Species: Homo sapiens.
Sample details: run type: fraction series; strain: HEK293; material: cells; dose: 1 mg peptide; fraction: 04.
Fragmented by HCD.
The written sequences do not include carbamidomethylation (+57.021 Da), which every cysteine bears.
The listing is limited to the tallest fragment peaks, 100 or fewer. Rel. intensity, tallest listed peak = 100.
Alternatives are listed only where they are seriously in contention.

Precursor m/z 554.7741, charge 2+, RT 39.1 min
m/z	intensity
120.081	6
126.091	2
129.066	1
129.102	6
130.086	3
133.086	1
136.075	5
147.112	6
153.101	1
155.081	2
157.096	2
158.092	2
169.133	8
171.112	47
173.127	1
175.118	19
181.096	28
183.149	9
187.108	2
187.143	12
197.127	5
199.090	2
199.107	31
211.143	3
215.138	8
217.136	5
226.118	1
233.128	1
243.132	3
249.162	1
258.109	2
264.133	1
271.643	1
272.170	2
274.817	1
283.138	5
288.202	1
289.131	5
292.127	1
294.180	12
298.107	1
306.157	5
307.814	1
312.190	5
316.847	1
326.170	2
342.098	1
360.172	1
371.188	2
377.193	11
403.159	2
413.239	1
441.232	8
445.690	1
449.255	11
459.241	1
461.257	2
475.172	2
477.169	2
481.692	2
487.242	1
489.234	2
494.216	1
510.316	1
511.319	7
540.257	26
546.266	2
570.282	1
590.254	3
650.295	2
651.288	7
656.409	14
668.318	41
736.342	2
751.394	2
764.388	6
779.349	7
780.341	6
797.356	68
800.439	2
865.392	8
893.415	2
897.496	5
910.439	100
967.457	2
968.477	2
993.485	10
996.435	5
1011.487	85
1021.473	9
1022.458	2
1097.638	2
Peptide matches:
1. PTLEQYAMR 99%
PTMs: none | Molecular formula: C48H77N13O15S | Calculated mass: 1107.5383 Da | Precursor mass error: -4.2 ppm | Bond coverage: 8 of 8
Ion assignments: immonium Y 136.075, y1-NH3+ 158.092, a2+ 171.112, y1+ 175.118, b2-H2O+ 181.096, int TL-CO 187.143, int TL-H2O 197.127, b2+ 199.107, int TL 215.138, int LE 243.132, int EQ 258.109, int QY-CO 264.133, y2-NH3+ 289.131, int QY 292.127, b3-H2O+ 294.180, y2+ 306.157, b3+ 312.190, y3-NH3+ 360.172, int LEQ 371.188, y3+ 377.193, a4+ 413.239, b4+ 441.232, y4+ 540.257, p-NH3++ 546.266, y5-NH3+ 651.288, y5+ 668.318, y6-H2O+ 779.349, y6+ 797.356, y7-NH3+ 893.415, y7+ 910.439, y8-H2O+ 993.485, y8+ 1011.487